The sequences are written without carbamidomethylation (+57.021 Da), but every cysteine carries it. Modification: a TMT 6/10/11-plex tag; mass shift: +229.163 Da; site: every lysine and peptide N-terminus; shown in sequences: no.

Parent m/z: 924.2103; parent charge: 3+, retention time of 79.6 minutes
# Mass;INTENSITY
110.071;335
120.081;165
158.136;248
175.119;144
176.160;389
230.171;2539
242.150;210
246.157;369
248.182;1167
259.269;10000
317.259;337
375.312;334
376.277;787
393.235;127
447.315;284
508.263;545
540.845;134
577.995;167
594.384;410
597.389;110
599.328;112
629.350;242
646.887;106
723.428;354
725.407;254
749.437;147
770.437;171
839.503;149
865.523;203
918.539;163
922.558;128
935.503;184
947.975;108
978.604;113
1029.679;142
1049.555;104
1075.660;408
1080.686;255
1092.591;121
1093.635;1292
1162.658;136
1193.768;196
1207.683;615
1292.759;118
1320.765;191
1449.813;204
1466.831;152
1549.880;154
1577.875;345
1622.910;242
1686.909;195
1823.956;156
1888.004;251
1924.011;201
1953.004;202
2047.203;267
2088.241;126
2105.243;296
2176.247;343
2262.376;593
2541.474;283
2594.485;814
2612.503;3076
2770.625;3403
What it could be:
1) YDKLDNIEQLKEFAK | firm, 99%
PTMs: only the fixed ones
Monoisotopic mass: 2769.6088 Da
Share of listed intensity explained: 37%
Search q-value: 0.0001
Protein match: Iron(3+)-hydroxamate-binding protein FhuD (fhuD, P37580)
Precursor neutral mass: 2769.609 Da
Residues whose order the peaks leave open: none
Identified fragments:
  376.277 y1
  447.315 y2
  594.384 y3
  723.428 y4
  1080.686 y5
  540.845 y5 2+
  1193.768 y6
  597.389 y6 2+
  839.503 y10 2+
  393.235 b1
  508.263 b2
  865.523 b3
  978.604 b4
  1093.635 b5
  1207.683 b6
  1320.765 b7
  1449.813 b8
  725.407 b8 2+
  1577.875 b9
  1162.658 b13 2+
  1292.759 a7
  1549.880 a9
  918.539 p-NH3 3+
  2770.625 p
  120.081 F immonium
  230.171 cleaved tag

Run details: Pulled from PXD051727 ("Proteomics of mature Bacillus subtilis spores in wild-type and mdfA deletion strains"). Sample from Bacillus subtilis PY79. The study asks how metabolic differentiation during sporulation, which depends on the mdfA (yjbA) gene, affects the proteome of mature Bacillus subtilis spores. Wild-type and mdfA deletion spores were labelled with two TMT10plex tags (129C and 130N), combined, and split into eight high-pH reversed-phase fractions. Conditions of this sample: strain: PY79; material: mature spores; extract: high pH reversed-phase peptide fraction; fraction: 6. Protein digestion was performed with trypsin. The measurements were made on Orbitrap Fusion.